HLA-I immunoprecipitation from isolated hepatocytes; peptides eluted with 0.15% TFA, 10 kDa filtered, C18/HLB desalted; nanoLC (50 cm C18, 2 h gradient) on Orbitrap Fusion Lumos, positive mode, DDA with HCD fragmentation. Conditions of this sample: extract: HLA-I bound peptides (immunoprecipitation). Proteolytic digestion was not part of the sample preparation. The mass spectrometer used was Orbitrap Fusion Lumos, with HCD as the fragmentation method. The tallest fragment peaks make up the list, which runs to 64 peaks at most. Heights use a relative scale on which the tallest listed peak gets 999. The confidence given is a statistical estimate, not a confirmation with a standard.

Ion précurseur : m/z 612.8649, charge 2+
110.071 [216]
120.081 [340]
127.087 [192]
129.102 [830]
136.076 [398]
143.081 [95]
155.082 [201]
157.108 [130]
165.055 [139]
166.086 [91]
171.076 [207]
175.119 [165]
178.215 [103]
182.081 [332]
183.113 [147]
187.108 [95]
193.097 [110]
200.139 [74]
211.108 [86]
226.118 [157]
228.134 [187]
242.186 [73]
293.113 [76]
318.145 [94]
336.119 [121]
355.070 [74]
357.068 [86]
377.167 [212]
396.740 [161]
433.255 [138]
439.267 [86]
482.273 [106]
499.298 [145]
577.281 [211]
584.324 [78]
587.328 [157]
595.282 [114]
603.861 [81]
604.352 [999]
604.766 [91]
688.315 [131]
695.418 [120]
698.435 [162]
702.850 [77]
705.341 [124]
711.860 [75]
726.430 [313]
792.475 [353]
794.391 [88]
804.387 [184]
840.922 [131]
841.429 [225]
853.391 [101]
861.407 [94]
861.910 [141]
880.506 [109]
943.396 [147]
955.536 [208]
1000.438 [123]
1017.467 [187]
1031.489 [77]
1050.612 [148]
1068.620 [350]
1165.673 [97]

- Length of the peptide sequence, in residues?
  The peptide is 11 residues long.

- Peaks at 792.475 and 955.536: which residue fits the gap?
  The gap comes to 163.061. The residue that fits is tyrosine (Y), residue mass 163.063.

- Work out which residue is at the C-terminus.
  It is arginine (R).

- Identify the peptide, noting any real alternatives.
  RLYPPVPGIGR (prob. 0.99)

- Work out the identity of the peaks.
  [(175.119, "y1"), (499.298, "y5"), (695.418, "y7"), (792.475, "y8"), (396.740, "y8^2"), (955.536, "y9"), (1068.620, "y10"), (433.255, "b3"), (726.430, "b6"), (880.506, "b8"), (1050.612, "b10"), (157.108, "y1-H2O"), (482.273, "y5-NH3"), (698.435, "a6"), (603.861, "p-H2O^2"), (604.352, "p-NH3^2"), (228.134, "GIG internal"), (136.076, "imm(Y)")]

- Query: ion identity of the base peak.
  At m/z 604.352 the ion is p-NH3^2, which denotes the whole peptide after loss of ammonia.

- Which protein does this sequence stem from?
  Cytochrome P450 4A11 (CYP4A11, Q02928), residues 381 to 391; it is shared, with other genes numbering 1.

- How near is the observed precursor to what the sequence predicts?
  The error is +1.1 ppm, given a calculated m/z of 612.8642.

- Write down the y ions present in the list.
  y1, y5, y7, y8, y9 and y10.